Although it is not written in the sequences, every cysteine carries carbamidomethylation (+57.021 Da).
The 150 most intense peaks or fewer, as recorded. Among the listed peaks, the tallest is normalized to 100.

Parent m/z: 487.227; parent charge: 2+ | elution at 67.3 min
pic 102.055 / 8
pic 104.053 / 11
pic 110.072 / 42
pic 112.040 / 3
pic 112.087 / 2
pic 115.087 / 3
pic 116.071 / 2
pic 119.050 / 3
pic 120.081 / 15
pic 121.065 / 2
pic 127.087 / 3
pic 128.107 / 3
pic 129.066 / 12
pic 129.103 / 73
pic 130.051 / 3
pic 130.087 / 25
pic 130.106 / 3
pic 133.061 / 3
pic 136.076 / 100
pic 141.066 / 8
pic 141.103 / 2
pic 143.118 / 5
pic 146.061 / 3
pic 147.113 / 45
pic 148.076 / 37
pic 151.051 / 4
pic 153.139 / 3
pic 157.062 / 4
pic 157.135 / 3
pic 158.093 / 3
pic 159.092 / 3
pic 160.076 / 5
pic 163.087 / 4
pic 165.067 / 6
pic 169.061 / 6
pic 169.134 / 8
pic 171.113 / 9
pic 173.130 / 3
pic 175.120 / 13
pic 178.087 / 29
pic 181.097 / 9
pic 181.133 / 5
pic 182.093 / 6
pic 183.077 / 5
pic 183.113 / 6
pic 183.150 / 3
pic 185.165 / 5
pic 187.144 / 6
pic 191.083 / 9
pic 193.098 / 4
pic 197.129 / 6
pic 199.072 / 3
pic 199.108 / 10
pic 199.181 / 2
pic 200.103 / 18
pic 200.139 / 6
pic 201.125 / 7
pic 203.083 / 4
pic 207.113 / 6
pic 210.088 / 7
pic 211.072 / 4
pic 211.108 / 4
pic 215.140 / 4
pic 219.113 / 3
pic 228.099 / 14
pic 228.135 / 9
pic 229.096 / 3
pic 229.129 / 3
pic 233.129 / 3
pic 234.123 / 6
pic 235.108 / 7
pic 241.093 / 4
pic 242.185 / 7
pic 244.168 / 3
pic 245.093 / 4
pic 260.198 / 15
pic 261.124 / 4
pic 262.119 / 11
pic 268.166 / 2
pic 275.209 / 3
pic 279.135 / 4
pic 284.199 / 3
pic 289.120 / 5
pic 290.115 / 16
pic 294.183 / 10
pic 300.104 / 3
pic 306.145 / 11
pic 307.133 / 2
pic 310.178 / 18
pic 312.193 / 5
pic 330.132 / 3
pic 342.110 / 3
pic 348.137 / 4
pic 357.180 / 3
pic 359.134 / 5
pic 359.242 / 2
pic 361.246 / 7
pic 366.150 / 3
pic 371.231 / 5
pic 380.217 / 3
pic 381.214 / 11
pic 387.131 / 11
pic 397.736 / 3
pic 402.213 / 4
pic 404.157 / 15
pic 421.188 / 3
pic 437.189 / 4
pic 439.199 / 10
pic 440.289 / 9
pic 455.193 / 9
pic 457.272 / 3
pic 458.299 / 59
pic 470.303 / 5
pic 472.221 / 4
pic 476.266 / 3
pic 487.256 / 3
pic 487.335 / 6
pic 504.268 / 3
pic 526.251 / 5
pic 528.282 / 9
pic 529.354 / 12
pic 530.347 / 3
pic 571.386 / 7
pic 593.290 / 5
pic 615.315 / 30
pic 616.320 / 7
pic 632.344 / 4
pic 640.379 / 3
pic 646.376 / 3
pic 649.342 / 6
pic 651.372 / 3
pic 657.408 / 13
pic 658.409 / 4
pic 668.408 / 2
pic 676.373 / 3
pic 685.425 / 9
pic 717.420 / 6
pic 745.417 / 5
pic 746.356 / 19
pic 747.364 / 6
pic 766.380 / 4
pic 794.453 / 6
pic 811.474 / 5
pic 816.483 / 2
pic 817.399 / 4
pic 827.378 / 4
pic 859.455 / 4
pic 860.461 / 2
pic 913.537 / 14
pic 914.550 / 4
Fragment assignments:
y1+: 147.113
y2+: 310.178
y3+: 381.214
y4+: 528.282
y5+: 615.315
y6+: 746.356
y7+: 817.399
b1+: 157.062
b2+: 228.099
b3+: 359.134
y1-H2O+: 129.103
y1-NH3+: 130.087
b2-H2O+: 210.088
b2-NH3+: 211.072
b3-NH3+: 342.110
a1+: 129.066
a2+: 200.103
int. SFA: 306.145
int. MSF-H2O: 348.137
int. MSF: 366.150
int. AMSF: 437.189
immonium M: 104.053
immonium F: 120.081
immonium Y: 136.076
y1-H2O+ M+1: 130.106
y5+ M+1: 616.320
y6+ M+1: 747.364
Proposed sequence: [Acetyl]-NAMSFAYK
Probability correct: 85%
Next best: none
Modified residues: acetylation on the N-terminus | Chemical formula: C44H64N10O13S | Calculated mass: 972.4375 Da | Explained intensity: 37% | Measured neutral mass: 972.439 Da | Stretches of unproven order: none

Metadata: The sample was obtained from Bombyx mori. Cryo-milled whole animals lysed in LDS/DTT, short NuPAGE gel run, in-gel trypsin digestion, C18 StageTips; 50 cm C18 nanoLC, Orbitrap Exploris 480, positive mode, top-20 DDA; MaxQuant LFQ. Experimental condition: material: whole animal; time: pupa, day 3 post-pupation; stage: pupa. Digestion enzyme: trypsin. Measured on Orbitrap Exploris 480 (HCD).